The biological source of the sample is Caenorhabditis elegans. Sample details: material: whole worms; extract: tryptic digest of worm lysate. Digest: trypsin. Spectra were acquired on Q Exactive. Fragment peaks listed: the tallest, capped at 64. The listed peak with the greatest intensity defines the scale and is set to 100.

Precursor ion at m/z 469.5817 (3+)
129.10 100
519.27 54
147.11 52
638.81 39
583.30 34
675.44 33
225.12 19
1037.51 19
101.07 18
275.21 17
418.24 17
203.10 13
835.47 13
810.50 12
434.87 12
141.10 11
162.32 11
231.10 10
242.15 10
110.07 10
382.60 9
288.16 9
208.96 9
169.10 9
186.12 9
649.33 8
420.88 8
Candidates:
1. LQGASDC[Carbamidomethyl]SSLLKK - 0.99
Mass error: -0.2 ppm
Share of listed intensity explained: 73%
Protein match: Probable arginine kinase ZC434.8 (ZC434.8, Q27535)
Position in protein: 18-30
Species: Caenorhabditis elegans
Stretches of unproven order: L1-Q2, G3-A4, S5-D6, S8-L11
Marked peaks:
129.10	y1-H2O
519.27	y9++
147.11	y1
638.81	y12-NH3++
583.30	y11++
675.44	y6
225.12	b2-NH3
101.07	immonium Q
275.21	y2
418.24	y7++
835.47	y7
242.15	b2
288.16	internal SSL